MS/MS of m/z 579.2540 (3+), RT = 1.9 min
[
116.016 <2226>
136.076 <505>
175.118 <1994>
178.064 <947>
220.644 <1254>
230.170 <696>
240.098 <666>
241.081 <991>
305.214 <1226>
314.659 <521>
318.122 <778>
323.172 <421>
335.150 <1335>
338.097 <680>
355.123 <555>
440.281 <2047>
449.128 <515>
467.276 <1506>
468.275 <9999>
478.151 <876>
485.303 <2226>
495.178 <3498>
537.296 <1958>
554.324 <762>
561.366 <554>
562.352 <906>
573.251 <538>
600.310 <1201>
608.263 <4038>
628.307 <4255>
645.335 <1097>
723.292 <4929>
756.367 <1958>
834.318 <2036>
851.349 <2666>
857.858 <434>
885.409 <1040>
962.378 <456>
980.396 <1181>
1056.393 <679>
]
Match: [TMTpro]-YC[Carbamidomethyl]QEQDLC[Carbamidomethyl]C[Carbamidomethyl]R, 99%
Elemental formula: C63[13C]7H111N19[15N]2O24S3; Calculated monoisotopic mass: 1734.7449 Da; Precursor mass error: -2.7 ppm; From protein: Tubulointerstitial nephritis antigen-like (TINAGL1, Q9GZM7); Protein's organism: Homo sapiens; Order not shown by the fragments: none
Fragment ions: immonium Y = 136.08, y1 = 175.12, cleaved tag = 305.21, y2-NH3 = 318.12, y2 = 335.15, a1 = 440.28, b1 = 468.28, y3-NH3 = 478.15, y3 = 495.18, p-H2O(3+) = 573.25, a2 = 600.31, y4 = 608.26, b2 = 628.31, y5 = 723.29, b3 = 756.37, y6-NH3 = 834.32, y6 = 851.35, b4 = 885.41, y7-H2O = 962.38, y7 = 980.40

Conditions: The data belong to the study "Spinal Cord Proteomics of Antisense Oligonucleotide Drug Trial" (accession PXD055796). The biological material was derived from Homo sapiens. Recorded for this sample: run type: fraction series; material: spinal cord tissue; extract: high-pH reversed-phase peptide fraction; fraction: 43. Protein cleavage by trypsin. Fragmentation: HCD; instrument: Orbitrap Astral.